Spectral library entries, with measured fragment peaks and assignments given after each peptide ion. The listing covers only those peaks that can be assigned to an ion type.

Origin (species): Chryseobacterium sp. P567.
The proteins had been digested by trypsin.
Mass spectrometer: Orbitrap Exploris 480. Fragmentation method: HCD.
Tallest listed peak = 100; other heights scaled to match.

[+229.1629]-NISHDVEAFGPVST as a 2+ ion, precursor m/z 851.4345
110.071 5 H immonium
120.081 4 F immonium
155.081 20 GP internal
169.133 35 PV-CO internal
187.107 5 VS internal
189.087 3 y(2)-H2O+
197.128 16 PV internal
207.097 5 y(2)+
230.170 6 cleaved tag
254.150 13 GPV internal
266.150 2 PVS-H2O internal
284.160 9 PVS internal
302.150 3 FGP internal
341.182 6 GPVS internal
344.213 8 b(1)+
385.208 2 y(4)-H2O+
401.218 2 FGPV internal
403.219 11 y(4)+
429.303 3 a(2)+
457.297 11 b(2)+
460.240 5 y(5)+
503.762 5 b(7)-H2O++
512.766 100 b(7)++
539.280 13 b(8)-H2O++
544.329 15 b(3)+
548.285 79 b(8)++
612.814 5 b(9)-H2O++
621.819 6 b(9)++
641.325 6 b(10)-H2O++
650.330 25 b(10)++
653.394 4 a(4)+
663.381 3 b(4)-H2O+
681.388 10 b(4)+
698.858 4 b(11)++
796.414 44 b(5)+
867.487 4 a(6)+
895.482 16 b(6)+
996.529 7 a(7)+
1024.525 38 b(7)+
1067.568 4 a(8)+
1077.551 2 b(8)-H2O+
1095.562 28 b(8)+
1214.637 9 a(9)+
1242.631 15 b(9)+
1299.653 16 b(10)+
Match confidence: 99%

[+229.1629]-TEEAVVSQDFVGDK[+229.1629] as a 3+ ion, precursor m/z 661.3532
120.081 33 F immonium
169.097 2 VS-H2O internal
187.108 4 VS internal
216.098 15 SQ internal
230.170 20 cleaved tag
235.107 5 DF-CO internal
244.093 10 QD internal
263.103 3 DF internal
331.125 29 SQD internal
376.276 39 y(1)+
391.162 3 QDF internal
430.193 7 VSQD internal
460.261 4 b(2)+
491.302 14 y(2)+
548.324 100 y(3)+
589.302 13 b(3)+
647.392 37 y(4)+
731.417 9 a(5)+
759.408 96 b(5)+
794.459 14 y(5)+
830.483 3 a(6)+
858.475 52 b(6)+
909.487 10 y(6)+
927.497 5 b(7)-H2O+
945.508 10 b(7)+
1124.578 3 y(8)+
1188.594 19 b(9)+
1335.663 2 b(10)+
Match confidence: 99%

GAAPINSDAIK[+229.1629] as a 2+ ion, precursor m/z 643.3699
141.102 6 AP-CO internal
169.097 9 AP internal
182.092 3 b(3)-H2O+
183.149 79 PI-CO internal
200.103 9 b(3)+
211.144 29 PI internal
228.134 3 IN internal
230.170 17 cleaved tag
269.160 3 a(4)+
274.102 2 SDA internal
282.181 2 API internal
297.155 14 b(4)+
325.187 22 PIN internal
376.276 80 y(1)+
382.244 3 a(5)+
388.146 5 NSDA internal
396.224 2 APIN internal
410.240 3 b(5)+
412.219 5 PINS internal
489.359 40 y(2)+
507.256 3 b(6)-NH3+
527.246 10 PINSD internal
534.817 4 y(8)-H2O++
535.309 7 y(8)-NH3++
543.821 17 y(8)++
560.396 62 y(3)+
579.340 2 y(9)++
598.282 3 PINSDA internal
675.423 38 y(4)+
744.446 4 y(5)-H2O+
762.455 52 y(5)+
858.486 8 y(6)-H2O+
859.473 14 y(6)-NH3+
876.497 100 y(6)+
972.558 3 y(7)-NH3+
989.582 17 y(7)+
1086.633 11 y(8)+
Match confidence: 99%